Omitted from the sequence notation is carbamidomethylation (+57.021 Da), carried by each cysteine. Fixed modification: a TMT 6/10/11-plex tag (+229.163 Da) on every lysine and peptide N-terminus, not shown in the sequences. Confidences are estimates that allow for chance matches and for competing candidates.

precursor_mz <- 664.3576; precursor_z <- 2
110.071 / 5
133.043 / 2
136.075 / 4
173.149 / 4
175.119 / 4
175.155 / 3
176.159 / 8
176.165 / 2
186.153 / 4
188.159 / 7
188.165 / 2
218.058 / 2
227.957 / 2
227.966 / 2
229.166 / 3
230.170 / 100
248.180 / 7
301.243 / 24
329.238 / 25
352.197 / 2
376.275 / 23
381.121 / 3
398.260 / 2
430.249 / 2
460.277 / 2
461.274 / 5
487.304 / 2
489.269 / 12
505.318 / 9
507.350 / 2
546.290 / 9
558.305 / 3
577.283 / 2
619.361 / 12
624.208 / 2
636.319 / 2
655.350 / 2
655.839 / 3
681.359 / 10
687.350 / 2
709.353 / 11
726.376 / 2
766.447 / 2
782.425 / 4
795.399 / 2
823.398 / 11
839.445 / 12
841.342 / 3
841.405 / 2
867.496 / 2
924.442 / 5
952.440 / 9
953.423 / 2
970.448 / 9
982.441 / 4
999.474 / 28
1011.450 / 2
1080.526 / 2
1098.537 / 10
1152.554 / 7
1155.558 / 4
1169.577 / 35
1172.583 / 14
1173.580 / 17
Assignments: 376.28 is y1 +K; 505.32 is y2 +E; 619.36 is y3 +N; 782.43 is y4 +Y; 839.45 is y5 +G; 999.47 is y6 +C; 329.24 is b1 +V; 489.27 is b2 +C; 546.29 is b3 +G; 709.35 is b4 +Y; 823.40 is b5 +N; 952.44 is b6 +E; 487.30 is y2-H2O; 982.44 is y6-NH3; 301.24 is a1; 461.27 is a2; 681.36 is a4; 795.40 is a5; 924.44 is a6; 655.35 is prec-H2O(2+); 655.84 is prec-NH3(2+); 218.06 is internal CG; 381.12 is internal CGY; 133.04 is imm C(cam); 136.08 is imm Y; 230.17 is cleaved tag
Rank 1: VCGYNEK 99%
Elemental formula: C52[13C]8H96N12[15N]2O17S
Cleavages seen: 6 of 6
Protein's organism: Drosophila melanogaster
Order not fixed by the main ion series: none

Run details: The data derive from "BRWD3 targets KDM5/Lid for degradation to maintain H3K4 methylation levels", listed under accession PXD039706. Source organism: Drosophila melanogaster. Proteins were digested with trypsin. How were the spectra acquired? On Orbitrap Fusion, using HCD.